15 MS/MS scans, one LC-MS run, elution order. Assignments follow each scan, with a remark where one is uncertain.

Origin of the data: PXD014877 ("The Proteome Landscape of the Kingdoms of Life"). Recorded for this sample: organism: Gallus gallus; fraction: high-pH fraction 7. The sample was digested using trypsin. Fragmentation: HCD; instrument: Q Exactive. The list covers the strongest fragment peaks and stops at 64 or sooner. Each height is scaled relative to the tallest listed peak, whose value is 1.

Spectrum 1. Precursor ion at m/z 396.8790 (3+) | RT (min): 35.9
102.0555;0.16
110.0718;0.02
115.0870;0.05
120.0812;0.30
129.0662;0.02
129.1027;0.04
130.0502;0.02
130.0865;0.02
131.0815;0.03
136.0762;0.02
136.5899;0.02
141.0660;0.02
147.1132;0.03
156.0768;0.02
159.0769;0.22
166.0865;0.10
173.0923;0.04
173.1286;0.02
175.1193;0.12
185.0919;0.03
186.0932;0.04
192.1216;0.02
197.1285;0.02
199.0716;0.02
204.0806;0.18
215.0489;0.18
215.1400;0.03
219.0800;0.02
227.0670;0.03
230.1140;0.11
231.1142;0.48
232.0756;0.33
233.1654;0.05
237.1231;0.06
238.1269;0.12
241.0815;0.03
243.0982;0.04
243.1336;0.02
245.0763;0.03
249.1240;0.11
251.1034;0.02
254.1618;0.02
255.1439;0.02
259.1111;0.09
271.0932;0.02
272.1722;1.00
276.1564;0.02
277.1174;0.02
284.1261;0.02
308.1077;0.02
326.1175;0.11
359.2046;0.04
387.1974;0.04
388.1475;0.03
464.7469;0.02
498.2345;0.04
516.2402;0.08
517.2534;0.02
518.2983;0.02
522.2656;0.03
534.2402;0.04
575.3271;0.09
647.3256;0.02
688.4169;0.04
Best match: IEEELGSK[Carbamidomethyl]AR
Match probability: 40%
Marked peaks: 102.06 Imm-E, 175.12 y1, 215.14 a2, 243.13 b2, 464.75 y8-18(2+), 518.30 y4, 575.33 y5, 688.42 y6

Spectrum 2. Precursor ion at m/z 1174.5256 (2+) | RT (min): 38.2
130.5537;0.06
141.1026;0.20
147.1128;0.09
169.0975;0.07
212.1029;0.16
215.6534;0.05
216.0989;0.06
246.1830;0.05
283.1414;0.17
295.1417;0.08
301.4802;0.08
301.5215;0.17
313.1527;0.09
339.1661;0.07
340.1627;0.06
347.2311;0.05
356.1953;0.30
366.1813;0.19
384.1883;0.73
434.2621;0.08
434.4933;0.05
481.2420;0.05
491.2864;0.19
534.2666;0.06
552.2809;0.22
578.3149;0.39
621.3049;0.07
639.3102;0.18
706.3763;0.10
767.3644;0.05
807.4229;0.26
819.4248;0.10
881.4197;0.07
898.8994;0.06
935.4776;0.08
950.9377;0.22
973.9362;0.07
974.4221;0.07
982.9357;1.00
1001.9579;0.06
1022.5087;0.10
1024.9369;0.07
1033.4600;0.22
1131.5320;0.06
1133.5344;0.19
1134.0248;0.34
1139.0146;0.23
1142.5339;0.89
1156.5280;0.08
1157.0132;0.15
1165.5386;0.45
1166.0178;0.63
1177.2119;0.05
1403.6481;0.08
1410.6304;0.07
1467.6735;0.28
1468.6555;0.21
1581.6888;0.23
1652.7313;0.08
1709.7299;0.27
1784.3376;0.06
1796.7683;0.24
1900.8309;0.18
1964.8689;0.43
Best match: APNTPASGANGD[Dehydrated]GSM[Oxidation]SQTQSGSTVK
Match probability: 55%
Other contenders: APNTPASGANGDGS[Dehydrated]M[Oxidation]SQTQSGSTVK - 30%
Marked peaks (best match): 141.10 a2, 147.11 y1, 169.10 b2, 212.10 internal-PN, 216.10 internal-NT, 246.18 y2, 283.14 b3, 295.14 internal-PNT-18, 313.15 internal-PNT, 347.23 y3, 356.20 a4, 366.18 b4-18, 384.19 b4, 434.26 y4, 481.24 b5, 491.29 y5, 534.27 b6-18, 552.28 b6, 578.31 y6, 621.30 b7-18, 639.31 b7, 706.38 y7, 767.36 b9, 807.42 y8, 881.42 b10, 898.90 y19(2+), 935.48 y9, 950.94 y21-64(2+), 973.94 y21-18(2+), 974.42 y21-17(2+), 982.94 y21(2+), 1022.51 y10, 1024.94 y22-17(2+), 1033.46 y22(2+), 1139.01 y24(2+), 1142.53 precursor-64(2+), 1165.54 precursor-18(2+), 1166.02 precursor-17(2+), 1403.65 y15-64, 1410.63 y14, 1581.69 y16, 1652.73 y17, 1709.73 y18, 1796.77 y19, 1964.87 y21

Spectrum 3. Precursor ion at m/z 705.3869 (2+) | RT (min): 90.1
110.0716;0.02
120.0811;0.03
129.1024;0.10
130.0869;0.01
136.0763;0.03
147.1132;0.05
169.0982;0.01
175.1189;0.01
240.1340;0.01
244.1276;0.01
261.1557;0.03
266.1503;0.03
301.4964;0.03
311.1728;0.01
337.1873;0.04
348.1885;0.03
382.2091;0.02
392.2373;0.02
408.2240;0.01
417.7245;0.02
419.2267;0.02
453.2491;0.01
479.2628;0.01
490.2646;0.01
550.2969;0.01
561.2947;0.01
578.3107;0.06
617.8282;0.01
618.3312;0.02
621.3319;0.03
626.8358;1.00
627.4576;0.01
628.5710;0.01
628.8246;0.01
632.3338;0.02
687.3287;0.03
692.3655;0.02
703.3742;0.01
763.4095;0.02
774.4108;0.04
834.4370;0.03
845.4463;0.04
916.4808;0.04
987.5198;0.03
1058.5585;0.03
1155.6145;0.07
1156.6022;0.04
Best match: GVPPAAAAAAAAAASNK picked at isotope +1
Match probability: 90%
Modified residues: none
Calculated monoisotopic mass: 1407.7470 Da
Order not shown by the fragments: G1-V2
Marked peaks: 129.10 a2, 130.09 y1-17, 147.11 y1, 169.10 internal-PA, 240.13 internal-PAA, 244.13 y2-17, 261.16 y2, 266.15 internal-PPA, 311.17 internal-PAAA, 337.19 internal-PPAA, 348.19 y3, 382.21 internal-PAAAA, 408.22 internal-PPAAA, 419.23 y4, 453.25 internal-PAAAAA, 479.26 internal-PPAAAA, 490.26 y5, 561.29 y6, 578.31 y14(2+), 617.83 y15-18(2+), 618.33 y15-17(2+), 626.84 y15(2+), 632.33 y7, 703.37 y8, 774.41 y9, 845.45 y10, 916.48 y11, 987.52 y12, 1058.56 y13, 1155.61 y14

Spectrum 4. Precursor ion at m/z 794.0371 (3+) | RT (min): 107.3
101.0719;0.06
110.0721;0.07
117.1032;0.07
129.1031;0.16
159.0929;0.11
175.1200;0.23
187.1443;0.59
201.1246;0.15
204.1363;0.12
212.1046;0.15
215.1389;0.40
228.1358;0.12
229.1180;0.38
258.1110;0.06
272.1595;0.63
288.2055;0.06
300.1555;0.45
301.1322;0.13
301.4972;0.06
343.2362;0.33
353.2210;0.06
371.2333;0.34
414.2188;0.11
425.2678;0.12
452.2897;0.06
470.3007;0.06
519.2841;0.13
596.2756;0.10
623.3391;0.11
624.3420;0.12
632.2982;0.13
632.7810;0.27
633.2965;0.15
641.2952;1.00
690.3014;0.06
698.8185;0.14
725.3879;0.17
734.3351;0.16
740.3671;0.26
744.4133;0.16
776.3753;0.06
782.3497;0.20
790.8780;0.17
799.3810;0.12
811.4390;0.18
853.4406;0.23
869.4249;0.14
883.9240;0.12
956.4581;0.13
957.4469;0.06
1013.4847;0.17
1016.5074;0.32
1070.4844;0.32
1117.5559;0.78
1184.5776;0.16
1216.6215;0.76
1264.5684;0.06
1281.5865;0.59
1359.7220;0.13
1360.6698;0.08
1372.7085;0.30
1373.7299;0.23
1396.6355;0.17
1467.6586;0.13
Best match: IDAAQNWLADPNGGSEGEEHIR picked at isotope +1
Match probability: 99%
Modified residues: none
Calculated monoisotopic mass: 2378.0887 Da
Order not shown by the fragments: I1-D2, A4-N6, P11-N12, G17-E19
Marked peaks: 101.07 Imm-Q, 110.07 Imm-H, 159.09 Imm-W, 175.12 y1, 201.12 a2, 212.10 internal-PN, 229.12 b2, 258.11 internal-DAA, 272.16 a3, 288.21 y2, 300.16 b3, 301.13 internal-NW, 414.22 internal-NWL, 425.27 y3, 596.28 b6-17, 632.30 y12-18(2+), 632.78 y12-17(2+), 641.30 y12(2+), 690.30 y13-17(2+), 698.82 y13(2+), 734.34 y14(2+), 740.37 y6, 782.35 b7-17, 790.88 y15(2+), 799.38 b7, 869.42 y7, 883.92 y16(2+), 956.46 y8, 1013.48 y9, 1070.48 y10, 1264.57 y12-17, 1281.59 y12, 1396.64 y13, 1467.66 y14

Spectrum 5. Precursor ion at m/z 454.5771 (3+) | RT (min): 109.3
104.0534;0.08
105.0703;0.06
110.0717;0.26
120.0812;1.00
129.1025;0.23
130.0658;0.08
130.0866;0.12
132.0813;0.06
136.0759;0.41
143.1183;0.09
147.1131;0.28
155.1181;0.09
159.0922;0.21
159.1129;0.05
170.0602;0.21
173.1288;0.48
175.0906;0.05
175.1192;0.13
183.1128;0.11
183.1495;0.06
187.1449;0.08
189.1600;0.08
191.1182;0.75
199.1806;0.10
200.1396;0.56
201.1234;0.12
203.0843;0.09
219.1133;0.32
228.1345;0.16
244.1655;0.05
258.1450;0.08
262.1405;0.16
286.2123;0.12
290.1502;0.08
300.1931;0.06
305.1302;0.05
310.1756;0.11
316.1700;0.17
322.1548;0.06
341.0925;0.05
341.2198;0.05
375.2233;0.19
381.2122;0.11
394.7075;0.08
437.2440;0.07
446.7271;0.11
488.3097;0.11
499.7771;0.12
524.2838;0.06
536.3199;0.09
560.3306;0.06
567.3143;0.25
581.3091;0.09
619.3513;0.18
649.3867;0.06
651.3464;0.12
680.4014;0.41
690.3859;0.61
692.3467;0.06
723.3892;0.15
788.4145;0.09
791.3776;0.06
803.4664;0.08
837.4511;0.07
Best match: SIYPLHDVYVR
Match probability: 95%
Modified residues: none
Calculated monoisotopic mass: 1360.7139 Da
Peptide ends: one end was not made by the enzyme
Order not shown by the fragments: S1-I2, P4-L5, V8-V10
Marked peaks: 110.07 Imm-H, 136.08 Imm-Y, 173.13 a2, 175.12 y1, 183.11 b2-18, 201.12 b2, 394.71 y6(2+), 499.78 y8(2+), 536.32 y4, 581.31 y9(2+), 651.35 y5, 788.41 y6

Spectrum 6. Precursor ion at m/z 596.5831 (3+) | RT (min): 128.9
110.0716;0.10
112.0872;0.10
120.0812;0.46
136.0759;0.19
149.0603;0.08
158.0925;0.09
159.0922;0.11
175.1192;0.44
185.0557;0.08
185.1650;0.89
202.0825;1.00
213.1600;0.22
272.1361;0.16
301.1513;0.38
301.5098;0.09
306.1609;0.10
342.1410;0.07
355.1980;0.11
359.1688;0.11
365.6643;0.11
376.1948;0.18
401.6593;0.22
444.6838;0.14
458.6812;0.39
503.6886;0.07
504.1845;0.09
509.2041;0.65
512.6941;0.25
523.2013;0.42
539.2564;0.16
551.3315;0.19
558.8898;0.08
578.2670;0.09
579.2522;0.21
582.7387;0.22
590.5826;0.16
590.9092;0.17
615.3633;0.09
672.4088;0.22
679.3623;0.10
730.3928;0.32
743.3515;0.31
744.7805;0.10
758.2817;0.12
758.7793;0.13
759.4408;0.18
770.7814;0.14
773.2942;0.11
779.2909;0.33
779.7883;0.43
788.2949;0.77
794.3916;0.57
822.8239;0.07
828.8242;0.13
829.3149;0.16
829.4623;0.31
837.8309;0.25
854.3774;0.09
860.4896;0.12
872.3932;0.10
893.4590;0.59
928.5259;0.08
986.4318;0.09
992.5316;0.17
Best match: LVSWYDNEFGYSNR with a calcium ion in place of two protons (+37.947 Da) (unlocalised)
Match probability: 90%
Marked peaks: 112.09 Imm-R-17, 120.08 Imm-F, 136.08 Imm-Y, 158.09 y1-17, 159.09 Imm-W, 175.12 y1, 185.17 a2, 202.08 internal-SN, 213.16 b2, 272.14 y2-17, 359.17 y3-17, 376.19 y3, 539.26 y4, 558.89 y13(3+), 578.27 y5-18, 579.25 y5-17, 590.58 precursor-18(3+), 590.91 precursor-17(3+), 743.35 y6, 744.78 y11(2+), 779.29 y12-18(2+), 779.79 y12-17(2+), 788.29 y12(2+), 828.82 y13-18(2+), 829.31 y13-17(2+), 837.83 y13(2+), 854.38 y7-18, 872.39 y7, 986.43 y8

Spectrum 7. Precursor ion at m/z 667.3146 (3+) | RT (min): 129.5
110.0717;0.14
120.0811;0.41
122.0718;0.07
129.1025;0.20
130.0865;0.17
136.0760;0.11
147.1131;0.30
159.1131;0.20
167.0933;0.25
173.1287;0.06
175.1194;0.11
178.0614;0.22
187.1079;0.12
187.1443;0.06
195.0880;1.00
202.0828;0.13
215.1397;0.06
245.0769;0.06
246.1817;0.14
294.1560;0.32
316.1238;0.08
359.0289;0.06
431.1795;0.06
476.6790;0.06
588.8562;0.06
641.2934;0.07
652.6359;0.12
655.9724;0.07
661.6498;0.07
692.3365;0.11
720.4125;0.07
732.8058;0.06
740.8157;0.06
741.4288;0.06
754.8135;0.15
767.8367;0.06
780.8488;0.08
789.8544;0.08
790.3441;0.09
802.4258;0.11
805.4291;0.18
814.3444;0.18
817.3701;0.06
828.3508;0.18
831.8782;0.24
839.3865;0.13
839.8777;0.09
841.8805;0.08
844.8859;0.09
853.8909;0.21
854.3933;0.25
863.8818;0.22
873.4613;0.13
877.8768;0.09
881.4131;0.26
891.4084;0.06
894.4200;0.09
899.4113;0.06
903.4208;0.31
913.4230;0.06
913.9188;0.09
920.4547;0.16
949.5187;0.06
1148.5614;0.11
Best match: GHVFEESQVAGTPMFVVK with a calcium ion in place of two protons (+37.947 Da) (unlocalised)
Match probability: 90%
Marked peaks: 110.07 Imm-H, 120.08 Imm-F, 129.10 y1-18, 130.09 y1-17, 147.11 y1, 167.09 a2, 173.13 y3(2+), 195.09 b2, 246.18 y2, 294.16 b3, 476.68 b8(2+), 720.41 y6, 754.81 b14(2+), 828.35 b15(2+), 844.89 y15-18(2+), 853.89 y15(2+), 854.39 y15(2+)+i, 877.88 b16(2+), 894.42 y16-18(2+), 903.42 y16(2+), 949.52 y9

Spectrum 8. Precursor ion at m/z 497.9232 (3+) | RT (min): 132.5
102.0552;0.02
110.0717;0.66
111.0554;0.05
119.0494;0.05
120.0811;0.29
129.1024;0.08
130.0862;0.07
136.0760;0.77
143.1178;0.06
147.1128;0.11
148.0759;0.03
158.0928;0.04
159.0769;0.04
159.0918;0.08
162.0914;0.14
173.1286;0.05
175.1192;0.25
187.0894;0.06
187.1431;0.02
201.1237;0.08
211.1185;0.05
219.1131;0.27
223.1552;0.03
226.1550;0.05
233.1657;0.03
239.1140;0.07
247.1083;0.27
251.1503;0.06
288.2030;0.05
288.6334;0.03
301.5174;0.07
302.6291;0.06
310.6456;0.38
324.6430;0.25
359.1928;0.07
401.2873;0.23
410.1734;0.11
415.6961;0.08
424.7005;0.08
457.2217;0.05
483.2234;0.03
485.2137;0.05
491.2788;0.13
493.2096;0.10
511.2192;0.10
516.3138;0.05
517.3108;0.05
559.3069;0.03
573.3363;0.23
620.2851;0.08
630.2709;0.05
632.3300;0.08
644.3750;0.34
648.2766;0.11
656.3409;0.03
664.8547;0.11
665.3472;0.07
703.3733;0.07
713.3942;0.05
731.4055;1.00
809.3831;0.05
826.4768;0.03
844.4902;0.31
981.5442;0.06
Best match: [Delta:H(2)C(2)]-YGYTHLSAGDLLR
Match probability: 80%
Marked peaks: 110.07 Imm-H, 136.08 Imm-Y, 158.09 y1-17, 159.08 internal-SA, 162.09 a1, 173.13 internal-LS-28, 175.12 y1, 201.12 internal-LS, 211.12 internal-TH-28, 219.11 a2, 223.16 internal-HL-28, 239.11 internal-TH, 247.11 b2, 251.15 internal-HL, 288.20 y2, 324.64 b5(2+), 401.29 y3, 410.17 b3, 415.70 b7-18(2+), 424.70 b7(2+), 483.22 a4, 491.28 y9(2+), 493.21 b4-18, 511.22 b4, 516.31 y4, 573.34 y5, 620.29 a5, 630.27 b5-18, 644.38 y6, 648.28 b5, 713.39 y7-18, 731.41 y7, 826.48 y8-18, 844.49 y8, 981.54 y9

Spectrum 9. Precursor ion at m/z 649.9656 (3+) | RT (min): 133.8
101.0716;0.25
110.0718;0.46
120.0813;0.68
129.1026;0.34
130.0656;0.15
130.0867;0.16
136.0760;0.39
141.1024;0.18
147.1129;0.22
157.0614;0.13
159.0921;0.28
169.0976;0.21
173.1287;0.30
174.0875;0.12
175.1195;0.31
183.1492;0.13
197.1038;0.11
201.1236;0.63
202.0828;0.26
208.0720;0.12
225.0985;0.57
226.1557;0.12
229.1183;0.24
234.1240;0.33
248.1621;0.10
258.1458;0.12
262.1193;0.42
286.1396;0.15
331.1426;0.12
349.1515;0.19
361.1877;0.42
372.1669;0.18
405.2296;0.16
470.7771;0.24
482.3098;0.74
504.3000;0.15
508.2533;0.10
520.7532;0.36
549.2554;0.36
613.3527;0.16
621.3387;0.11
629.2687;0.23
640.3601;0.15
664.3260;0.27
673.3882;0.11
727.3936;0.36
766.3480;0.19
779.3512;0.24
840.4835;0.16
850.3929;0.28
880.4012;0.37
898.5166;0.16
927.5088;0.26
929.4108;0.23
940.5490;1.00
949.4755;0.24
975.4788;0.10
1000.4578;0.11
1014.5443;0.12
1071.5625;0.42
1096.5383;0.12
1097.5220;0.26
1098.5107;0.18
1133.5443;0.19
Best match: SHFEQWGT[Dehydrated]LTDC[Carbamidomethyl]VVMR
Match probability: 80%
Marked peaks: 101.07 Imm-Q, 110.07 Imm-H, 120.08 Imm-F, 159.09 Imm-W, 175.12 y1, 197.10 a2, 225.10 b2, 372.17 b3, 405.23 y3, 504.30 y4, 629.27 b5, 664.33 y5, 779.35 y6, 880.40 y7, 975.48 y8-18, 1133.54 y10

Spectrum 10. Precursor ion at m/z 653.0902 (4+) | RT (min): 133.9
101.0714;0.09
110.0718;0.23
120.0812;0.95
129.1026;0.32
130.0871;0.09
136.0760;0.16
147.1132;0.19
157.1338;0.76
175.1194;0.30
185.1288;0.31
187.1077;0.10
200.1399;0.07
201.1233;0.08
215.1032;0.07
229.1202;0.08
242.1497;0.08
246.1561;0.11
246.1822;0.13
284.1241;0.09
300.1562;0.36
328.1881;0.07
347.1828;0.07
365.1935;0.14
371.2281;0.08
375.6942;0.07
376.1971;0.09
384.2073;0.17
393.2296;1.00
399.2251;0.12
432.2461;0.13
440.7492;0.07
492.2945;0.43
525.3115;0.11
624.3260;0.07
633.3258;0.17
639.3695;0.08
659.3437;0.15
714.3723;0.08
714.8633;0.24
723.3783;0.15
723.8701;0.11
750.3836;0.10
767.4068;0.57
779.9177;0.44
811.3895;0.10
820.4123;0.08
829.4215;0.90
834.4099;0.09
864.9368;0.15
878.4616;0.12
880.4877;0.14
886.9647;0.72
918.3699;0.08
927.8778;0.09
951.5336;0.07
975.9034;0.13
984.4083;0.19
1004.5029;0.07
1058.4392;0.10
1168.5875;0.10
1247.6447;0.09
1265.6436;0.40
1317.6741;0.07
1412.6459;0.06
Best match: KPADLQNLAPGTHPPFITYN[Deamidated]GEVK picked at isotope +1
Match probability: 90%
Modified residues: deamidation on N20
Calculated monoisotopic mass: 2607.3333 Da
Order not shown by the fragments: K1-N7, P10-H13, P15-I17, T18-N20, G21-E22
Marked peaks: 101.07 Imm-Q, 110.07 Imm-H, 120.08 Imm-F, 129.10 y1-18, 130.09 y1-17, 136.08 Imm-Y, 147.11 y1, 157.13 internal-LA-28, 185.13 internal-LA, 201.12 internal-DL-28, 229.12 internal-DL, 242.15 internal-LQ, 246.18 y2, 284.12 internal-PAD, 300.16 internal-ADL, 375.69 b7-17(2+), 376.20 b7-17(2+)+i, 384.21 b7(2+), 432.25 y4, 440.75 b8(2+), 624.33 y11-18(2+), 633.33 y11(2+), 750.38 b7-17, 767.41 b7, 811.39 y7, 820.41 y15-18(2+), 829.42 y15(2+), 864.94 y16(2+), 880.49 b8, 951.53 b9, 1168.59 y10, 1247.64 y11-18, 1265.64 y11

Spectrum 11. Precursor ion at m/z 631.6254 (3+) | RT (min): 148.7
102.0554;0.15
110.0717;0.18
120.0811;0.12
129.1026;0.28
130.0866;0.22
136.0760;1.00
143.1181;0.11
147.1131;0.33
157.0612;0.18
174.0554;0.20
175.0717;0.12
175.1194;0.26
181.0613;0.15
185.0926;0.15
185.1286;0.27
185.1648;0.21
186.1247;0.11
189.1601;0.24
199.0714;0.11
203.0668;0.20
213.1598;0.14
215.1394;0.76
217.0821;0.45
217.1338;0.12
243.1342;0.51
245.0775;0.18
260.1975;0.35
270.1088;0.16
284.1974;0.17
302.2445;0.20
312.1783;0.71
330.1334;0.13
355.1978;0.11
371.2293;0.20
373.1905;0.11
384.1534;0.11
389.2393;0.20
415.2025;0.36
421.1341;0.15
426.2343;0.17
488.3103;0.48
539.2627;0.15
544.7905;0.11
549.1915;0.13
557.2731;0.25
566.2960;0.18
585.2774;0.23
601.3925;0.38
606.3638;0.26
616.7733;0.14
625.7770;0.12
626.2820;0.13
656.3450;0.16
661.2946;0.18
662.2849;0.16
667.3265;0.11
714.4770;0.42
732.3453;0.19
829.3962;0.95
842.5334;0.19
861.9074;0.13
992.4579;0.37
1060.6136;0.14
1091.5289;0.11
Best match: DEPSVAAMVYPFTGDHR picked at isotope +1
Match probability: 99%
Modified residues: none
Calculated monoisotopic mass: 1890.8570 Da
Order not shown by the fragments: D1-E2, P3-M8, T13-D15
Marked peaks: 102.06 Imm-E, 110.07 Imm-H, 120.08 Imm-F, 136.08 Imm-Y, 175.12 y1, 217.08 a2, 245.08 b2, 312.18 y2, 355.20 internal-PSVA, 373.19 internal-VAAM, 415.20 y7(2+), 426.23 internal-PSVAA, 557.27 internal-PSVAAM, 585.28 y5, 732.35 y6, 829.40 y7, 992.46 y8, 1091.53 y9

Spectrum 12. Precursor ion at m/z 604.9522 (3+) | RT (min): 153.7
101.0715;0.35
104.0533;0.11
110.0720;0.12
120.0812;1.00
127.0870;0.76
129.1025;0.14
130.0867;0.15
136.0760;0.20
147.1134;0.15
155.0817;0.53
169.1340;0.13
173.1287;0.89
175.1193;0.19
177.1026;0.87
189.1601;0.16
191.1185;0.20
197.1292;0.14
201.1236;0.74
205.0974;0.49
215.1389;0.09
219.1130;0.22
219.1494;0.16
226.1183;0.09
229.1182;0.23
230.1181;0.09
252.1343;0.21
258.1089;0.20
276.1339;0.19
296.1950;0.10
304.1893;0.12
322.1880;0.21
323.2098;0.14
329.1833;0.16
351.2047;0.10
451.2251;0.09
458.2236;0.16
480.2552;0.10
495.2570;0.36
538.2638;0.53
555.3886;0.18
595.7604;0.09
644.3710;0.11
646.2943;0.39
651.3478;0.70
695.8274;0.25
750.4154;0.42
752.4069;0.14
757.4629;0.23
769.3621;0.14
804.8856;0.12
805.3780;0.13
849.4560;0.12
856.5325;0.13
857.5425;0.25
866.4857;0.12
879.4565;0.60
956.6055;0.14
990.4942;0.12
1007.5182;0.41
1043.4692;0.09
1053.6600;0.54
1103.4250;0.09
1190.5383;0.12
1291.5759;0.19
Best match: GFAFVTFDDHDSVDKI
Match probability: 90%
Modified residues: none
Calculated monoisotopic mass: 1811.8366 Da
Peptide ends: one end was not made by the enzyme
Order not shown by the fragments: G1-F2, D8-I16
Marked peaks: 110.07 Imm-H, 120.08 Imm-F, 177.10 a2, 205.10 b2, 276.13 b3, 495.26 internal-FVTF, 595.76 y10(2+), 646.29 y11(2+), 695.83 y12(2+), 769.36 y13(2+), 804.89 y14(2+), 1043.47 y9, 1190.54 y10, 1291.58 y11

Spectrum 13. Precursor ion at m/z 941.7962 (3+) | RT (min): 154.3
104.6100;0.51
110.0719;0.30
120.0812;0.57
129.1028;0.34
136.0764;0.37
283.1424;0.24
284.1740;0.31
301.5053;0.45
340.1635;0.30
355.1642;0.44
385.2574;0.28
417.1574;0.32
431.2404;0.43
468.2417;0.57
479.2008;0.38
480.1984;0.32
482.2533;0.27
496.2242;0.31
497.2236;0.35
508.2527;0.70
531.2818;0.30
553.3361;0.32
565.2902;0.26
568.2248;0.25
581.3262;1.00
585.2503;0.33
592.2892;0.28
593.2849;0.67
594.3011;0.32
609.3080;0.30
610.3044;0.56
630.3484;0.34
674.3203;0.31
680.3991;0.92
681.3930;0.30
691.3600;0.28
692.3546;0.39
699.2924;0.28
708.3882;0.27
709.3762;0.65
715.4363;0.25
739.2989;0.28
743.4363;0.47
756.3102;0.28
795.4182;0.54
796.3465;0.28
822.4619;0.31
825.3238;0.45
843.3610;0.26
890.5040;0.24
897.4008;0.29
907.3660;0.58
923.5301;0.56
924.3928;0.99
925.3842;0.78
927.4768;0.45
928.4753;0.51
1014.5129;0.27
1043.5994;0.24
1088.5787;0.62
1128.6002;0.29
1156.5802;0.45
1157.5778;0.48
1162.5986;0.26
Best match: KTDSVVIFSGEGSDELTQGYIYFHK picked at isotope +3
Match probability: 85%
Modified residues: none
Calculated monoisotopic mass: 2819.3654 Da
Order not shown by the fragments: K1-V5, S9-L16, T17-Q18, G19-I21, H24-K25
Marked peaks: 110.07 Imm-H, 120.08 Imm-F, 129.10 y1-18, 136.08 Imm-Y, 284.17 y2, 431.24 y3, 531.28 b5, 594.30 y4, 630.35 b6, 715.44 a7, 743.44 b7, 890.50 b8, 927.48 y7, 928.48 y7+i, 1156.58 y9, 1157.58 y9+i

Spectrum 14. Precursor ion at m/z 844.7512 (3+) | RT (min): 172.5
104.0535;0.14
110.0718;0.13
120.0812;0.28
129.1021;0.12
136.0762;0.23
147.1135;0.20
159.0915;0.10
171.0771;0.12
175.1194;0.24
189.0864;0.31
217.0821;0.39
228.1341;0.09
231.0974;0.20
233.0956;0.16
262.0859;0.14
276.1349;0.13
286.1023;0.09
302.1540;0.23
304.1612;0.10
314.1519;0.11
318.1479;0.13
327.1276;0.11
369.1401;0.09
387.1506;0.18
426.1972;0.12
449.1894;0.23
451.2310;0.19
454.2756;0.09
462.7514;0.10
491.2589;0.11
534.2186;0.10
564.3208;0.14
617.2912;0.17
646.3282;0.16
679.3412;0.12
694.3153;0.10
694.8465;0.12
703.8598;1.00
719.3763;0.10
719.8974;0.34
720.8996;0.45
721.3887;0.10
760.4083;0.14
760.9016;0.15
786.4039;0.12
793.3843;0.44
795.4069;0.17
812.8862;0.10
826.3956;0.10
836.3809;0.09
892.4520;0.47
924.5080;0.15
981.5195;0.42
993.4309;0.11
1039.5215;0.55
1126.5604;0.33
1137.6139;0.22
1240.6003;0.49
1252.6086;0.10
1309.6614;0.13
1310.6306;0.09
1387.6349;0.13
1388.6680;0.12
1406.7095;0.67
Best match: SESTFQVTMLPGDGVGPELMHAVK picked at isotope +2
Match probability: 90%
Modified residues: none
Calculated monoisotopic mass: 2529.2243 Da
Order not shown by the fragments: S1-E2, S3-M9, G12-D13, G14-V15, P17-M20, H21-V23
Marked peaks: 104.05 Imm-M, 110.07 Imm-H, 120.08 Imm-F, 129.10 y1-18, 147.11 y1, 189.09 a2, 217.08 b2, 228.13 internal-QV, 233.10 internal-TM, 276.13 internal-FQ, 286.10 b3-18, 327.13 internal-PGDG, 387.15 b4-18, 426.20 internal-PGDGV, 454.28 y4, 462.75 y8(2+), 491.26 y9(2+), 534.22 b5-18, 646.33 y13-18(2+), 694.85 y14-18(2+), 703.86 y14(2+), 760.41 y15(2+), 924.51 y8, 981.52 y9, 993.43 b9-18, 1137.61 y11, 1309.66 y13, 1406.71 y14

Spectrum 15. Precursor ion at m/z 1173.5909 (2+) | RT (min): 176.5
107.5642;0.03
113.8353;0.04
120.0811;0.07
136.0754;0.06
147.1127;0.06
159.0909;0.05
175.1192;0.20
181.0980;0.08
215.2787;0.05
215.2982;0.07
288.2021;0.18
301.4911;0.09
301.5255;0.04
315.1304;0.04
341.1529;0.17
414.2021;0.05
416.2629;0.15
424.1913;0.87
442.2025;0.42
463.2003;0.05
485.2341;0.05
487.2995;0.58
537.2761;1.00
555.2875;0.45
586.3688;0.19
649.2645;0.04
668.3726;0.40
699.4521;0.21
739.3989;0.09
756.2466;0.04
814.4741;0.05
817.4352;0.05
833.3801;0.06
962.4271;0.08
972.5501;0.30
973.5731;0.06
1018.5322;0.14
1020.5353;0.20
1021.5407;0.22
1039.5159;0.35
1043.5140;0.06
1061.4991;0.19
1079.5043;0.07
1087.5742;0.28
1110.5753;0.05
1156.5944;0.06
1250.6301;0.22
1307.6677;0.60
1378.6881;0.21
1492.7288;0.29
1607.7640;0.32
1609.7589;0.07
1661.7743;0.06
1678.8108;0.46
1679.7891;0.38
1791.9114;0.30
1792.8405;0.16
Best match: unknown